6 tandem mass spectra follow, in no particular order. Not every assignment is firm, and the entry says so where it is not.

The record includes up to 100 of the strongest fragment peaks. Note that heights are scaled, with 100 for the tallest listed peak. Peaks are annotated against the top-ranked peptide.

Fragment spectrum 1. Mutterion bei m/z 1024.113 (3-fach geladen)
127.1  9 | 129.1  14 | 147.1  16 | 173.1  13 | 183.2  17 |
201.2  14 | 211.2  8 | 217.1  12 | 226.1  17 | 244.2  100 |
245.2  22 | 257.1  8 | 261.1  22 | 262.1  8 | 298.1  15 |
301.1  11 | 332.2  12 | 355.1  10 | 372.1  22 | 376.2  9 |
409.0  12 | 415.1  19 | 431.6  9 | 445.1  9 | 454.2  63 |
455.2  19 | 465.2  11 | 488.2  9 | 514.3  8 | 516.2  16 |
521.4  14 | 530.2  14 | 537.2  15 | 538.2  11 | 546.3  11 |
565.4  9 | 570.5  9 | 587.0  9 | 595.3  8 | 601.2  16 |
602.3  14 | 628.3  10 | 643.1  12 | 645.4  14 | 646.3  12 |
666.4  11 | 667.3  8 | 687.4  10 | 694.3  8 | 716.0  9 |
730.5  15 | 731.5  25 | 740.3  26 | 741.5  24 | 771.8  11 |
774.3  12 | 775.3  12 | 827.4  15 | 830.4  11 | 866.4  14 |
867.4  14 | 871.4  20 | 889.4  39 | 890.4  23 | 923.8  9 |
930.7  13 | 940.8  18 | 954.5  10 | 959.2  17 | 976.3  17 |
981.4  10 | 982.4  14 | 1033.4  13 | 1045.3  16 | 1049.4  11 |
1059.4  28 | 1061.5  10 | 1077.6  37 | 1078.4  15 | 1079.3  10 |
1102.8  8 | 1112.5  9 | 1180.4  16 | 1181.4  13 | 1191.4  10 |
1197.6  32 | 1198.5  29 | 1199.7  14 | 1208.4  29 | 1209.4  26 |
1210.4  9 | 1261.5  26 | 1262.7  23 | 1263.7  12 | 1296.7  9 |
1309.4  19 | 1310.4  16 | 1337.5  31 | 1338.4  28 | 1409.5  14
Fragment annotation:
y1-H2O	129.1
y1	147.1
y2-H2O	226.1
y2	244.2
y4	454.2
y4 13C	455.2
b4	516.2
y5	601.2
y6	730.5
b6	774.3
y16++	866.4
b7-H2O	871.4
b7	889.4
b7 13C	890.4
b8	976.3
a9	1049.4
b9-H2O	1059.4
b9	1077.6
a10	1180.4
b10-NH3	1191.4
b10	1208.4
b10 13C	1209.4
y11	1261.5
y11 13C	1262.7
b11	1337.5
b11 13C	1338.4
Candidates:
- TREEEEDSTMEAGDQVSEDTVEM[+15.9949]PLPK picked at isotope +2 (firm)
PTMs: oxidation on M23
Bonds covered: 13 of 26
From protein: Nucleoprotein TPR (Tpr, F6ZDS4)

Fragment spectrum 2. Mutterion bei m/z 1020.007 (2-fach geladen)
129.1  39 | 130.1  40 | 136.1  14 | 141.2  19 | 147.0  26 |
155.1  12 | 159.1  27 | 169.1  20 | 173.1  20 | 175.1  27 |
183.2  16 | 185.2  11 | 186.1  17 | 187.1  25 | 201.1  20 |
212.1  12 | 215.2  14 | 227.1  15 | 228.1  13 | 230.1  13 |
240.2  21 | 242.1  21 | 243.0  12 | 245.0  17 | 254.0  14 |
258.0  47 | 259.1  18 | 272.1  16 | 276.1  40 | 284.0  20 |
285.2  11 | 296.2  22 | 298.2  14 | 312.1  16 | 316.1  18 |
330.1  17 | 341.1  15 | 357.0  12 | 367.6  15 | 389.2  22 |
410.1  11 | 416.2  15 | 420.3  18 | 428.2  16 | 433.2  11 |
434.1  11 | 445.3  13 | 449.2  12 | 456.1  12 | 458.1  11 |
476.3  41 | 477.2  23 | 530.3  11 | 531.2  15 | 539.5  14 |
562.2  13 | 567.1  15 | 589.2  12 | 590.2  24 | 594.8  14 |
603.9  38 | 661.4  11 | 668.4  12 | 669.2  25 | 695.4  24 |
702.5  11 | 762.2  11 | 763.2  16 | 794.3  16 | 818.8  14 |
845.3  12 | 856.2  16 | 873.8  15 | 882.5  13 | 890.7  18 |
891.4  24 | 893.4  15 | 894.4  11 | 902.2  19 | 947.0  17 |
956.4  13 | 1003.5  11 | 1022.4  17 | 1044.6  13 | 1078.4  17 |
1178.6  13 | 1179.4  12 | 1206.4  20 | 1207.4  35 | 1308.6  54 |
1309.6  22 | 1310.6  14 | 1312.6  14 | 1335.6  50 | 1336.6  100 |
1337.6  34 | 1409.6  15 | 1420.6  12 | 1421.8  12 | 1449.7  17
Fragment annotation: none
Candidates: unassigned

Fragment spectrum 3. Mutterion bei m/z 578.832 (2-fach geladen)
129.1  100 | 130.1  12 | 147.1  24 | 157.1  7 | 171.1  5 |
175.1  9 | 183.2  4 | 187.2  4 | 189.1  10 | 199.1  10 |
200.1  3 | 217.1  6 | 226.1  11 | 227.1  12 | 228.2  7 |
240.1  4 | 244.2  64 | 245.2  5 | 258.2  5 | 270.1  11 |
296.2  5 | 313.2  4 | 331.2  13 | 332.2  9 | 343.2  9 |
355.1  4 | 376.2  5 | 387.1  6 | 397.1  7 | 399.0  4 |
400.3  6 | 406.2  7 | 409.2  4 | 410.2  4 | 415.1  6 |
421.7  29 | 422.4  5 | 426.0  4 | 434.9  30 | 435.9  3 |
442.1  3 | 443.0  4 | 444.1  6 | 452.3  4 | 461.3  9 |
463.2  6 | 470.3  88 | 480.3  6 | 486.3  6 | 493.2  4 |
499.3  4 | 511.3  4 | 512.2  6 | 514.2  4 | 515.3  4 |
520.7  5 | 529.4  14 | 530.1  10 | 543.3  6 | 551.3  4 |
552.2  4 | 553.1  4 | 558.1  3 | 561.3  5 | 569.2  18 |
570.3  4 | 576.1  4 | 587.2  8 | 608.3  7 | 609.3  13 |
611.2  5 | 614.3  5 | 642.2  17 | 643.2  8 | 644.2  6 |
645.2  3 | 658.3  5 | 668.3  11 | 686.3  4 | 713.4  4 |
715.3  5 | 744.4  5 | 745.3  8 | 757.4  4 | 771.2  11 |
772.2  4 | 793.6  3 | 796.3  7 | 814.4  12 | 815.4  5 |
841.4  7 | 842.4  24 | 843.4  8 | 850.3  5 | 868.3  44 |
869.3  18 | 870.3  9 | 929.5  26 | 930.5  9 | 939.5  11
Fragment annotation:
y1-H2O	129.1
y1	147.1
b2-H2O	226.1
b2-NH3	227.1
b2	244.2
b3 or y6++	343.2
y4-H2O	410.2
b7++	421.7
a4	444.1
b8++	470.3
b5	642.2
b5 13C	643.2
y7	814.4
y7 13C	815.4
b7	842.4
b7 13C	843.4
b8	939.5
Candidates:
- KDVEK[+42.0106]SLPAK (good)
PTMs: acetylation on K5
Bonds covered: 6 of 9

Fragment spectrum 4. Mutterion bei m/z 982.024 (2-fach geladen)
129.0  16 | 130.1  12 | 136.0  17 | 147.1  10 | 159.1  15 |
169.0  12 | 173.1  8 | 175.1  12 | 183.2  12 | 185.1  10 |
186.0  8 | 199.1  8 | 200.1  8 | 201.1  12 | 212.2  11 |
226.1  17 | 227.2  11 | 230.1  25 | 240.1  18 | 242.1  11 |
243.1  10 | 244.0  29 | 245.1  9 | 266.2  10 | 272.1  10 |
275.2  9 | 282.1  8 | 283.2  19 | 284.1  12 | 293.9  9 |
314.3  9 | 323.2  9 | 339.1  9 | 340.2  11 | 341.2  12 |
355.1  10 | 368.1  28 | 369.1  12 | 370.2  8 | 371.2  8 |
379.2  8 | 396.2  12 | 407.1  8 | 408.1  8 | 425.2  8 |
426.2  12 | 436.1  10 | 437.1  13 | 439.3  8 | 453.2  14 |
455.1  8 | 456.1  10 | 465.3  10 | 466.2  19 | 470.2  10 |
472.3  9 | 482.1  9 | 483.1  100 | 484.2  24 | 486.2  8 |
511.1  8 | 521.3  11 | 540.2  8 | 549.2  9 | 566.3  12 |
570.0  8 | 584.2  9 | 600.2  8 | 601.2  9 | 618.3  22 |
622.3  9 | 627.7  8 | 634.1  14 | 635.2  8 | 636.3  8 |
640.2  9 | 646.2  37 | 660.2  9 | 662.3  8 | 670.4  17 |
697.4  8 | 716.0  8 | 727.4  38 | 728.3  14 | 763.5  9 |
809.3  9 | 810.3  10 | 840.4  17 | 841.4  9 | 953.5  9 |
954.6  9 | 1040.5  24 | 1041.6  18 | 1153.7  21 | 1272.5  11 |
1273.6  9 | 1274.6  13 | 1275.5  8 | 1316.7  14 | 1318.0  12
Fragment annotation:
y1-H2O	129.0
Y immonium	136.0
y1	147.1
b2	240.1
y2	275.2
a3	340.2
b3	368.1
a4	455.1
b4-NH3	466.2
b4	483.1
b4 13C	484.2
a5	618.3
b5	646.2
y6	670.4
y7	727.4
y7 13C	728.3
b6	809.3
y8	840.4
y8 13C	841.4
y9	953.5
y10	1040.5
y10 13C	1041.6
y11	1153.7
b11-H2O	1274.6
y12	1316.7
Candidates:
- [-17.0265]-QQQDYYLSILGPANIKK picked at isotope +1 (firm)
PTMs: cyclisation to pyroglutamate on the N-terminus
Bonds covered: 12 of 16
From protein: Ubiquitin carboxyl-terminal hydrolase 8 (Usp8, Q80U87)

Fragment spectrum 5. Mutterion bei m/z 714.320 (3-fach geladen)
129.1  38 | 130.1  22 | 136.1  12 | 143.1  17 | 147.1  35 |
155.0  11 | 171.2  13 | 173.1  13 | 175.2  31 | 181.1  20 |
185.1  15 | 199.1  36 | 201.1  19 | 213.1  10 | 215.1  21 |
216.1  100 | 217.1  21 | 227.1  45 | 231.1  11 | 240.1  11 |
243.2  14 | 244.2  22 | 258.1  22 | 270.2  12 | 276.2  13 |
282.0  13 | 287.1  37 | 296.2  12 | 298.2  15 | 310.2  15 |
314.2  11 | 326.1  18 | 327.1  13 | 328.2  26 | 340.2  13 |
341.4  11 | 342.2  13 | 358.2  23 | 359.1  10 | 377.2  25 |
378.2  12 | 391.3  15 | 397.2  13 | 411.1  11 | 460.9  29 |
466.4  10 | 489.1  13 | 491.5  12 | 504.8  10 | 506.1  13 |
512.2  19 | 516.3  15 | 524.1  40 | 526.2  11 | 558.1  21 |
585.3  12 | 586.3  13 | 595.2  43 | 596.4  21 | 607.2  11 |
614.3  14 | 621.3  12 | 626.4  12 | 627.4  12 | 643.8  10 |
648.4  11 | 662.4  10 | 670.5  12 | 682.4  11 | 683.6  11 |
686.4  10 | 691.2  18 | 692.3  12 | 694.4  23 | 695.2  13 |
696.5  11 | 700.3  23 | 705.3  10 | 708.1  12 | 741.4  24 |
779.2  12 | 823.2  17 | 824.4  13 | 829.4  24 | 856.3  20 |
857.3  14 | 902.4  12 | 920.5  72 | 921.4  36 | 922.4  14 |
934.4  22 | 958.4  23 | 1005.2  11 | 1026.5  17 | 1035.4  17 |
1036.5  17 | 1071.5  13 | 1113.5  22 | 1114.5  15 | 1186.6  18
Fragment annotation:
y1-H2O	129.1
y1	147.1
b2-NH3	199.1
b2	216.1
y2-H2O	258.1
y2	276.2
b3	287.1
y3	377.2
y8++	460.9
b9++	489.1
y4	524.1
a6	586.3
y5	595.2
y5 13C	596.4
b6	614.3
y6	694.4
y6 13C	695.2
y8-H2O	902.4
y8	920.5
y8 13C	921.4
y9	1035.4
Candidates:
- SQAPETTM[+15.9949]DQDPEVAFTEK picked at isotope +1 (firm)
PTMs: oxidation on M8
Bonds covered: 12 of 18
From protein: RRP12-like protein (Rrp12, Q6P5B0)

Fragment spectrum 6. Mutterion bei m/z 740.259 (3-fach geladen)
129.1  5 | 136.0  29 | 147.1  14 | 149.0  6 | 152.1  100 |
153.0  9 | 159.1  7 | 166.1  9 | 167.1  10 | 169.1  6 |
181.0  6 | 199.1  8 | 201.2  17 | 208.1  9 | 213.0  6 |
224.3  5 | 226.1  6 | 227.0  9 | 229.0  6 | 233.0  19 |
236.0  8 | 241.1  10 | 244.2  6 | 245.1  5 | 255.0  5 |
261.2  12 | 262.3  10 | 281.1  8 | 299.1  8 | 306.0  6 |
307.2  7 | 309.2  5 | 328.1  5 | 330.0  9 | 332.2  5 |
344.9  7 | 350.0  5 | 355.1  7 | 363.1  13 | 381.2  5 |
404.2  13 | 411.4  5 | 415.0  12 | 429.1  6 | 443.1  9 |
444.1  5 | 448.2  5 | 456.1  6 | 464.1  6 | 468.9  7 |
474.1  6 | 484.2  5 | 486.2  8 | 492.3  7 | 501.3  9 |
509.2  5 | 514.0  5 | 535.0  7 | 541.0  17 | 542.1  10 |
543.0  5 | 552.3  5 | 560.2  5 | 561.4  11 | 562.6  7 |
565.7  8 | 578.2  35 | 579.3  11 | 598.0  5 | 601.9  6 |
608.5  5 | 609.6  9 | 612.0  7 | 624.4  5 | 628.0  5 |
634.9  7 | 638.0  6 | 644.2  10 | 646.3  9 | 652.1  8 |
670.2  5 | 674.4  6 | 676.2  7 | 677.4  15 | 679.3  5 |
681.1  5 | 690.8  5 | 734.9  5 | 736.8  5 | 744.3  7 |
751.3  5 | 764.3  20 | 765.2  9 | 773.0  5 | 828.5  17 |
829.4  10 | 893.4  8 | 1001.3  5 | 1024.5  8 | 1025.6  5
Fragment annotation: none
Candidates: no peptide assigned

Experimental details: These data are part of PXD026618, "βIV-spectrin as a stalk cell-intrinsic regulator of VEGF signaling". The sample material stems from Mus musculus. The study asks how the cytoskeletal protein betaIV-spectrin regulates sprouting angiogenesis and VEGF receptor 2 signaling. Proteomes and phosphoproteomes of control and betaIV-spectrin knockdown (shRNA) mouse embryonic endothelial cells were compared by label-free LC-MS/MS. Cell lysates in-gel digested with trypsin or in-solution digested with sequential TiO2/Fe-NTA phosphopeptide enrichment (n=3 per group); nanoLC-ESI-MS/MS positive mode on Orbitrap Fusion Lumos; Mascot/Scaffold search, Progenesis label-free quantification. Measurements were performed with Orbitrap Fusion Lumos as the instrument. Fragments were measured at unit resolution, so match them within 0.5 m/z.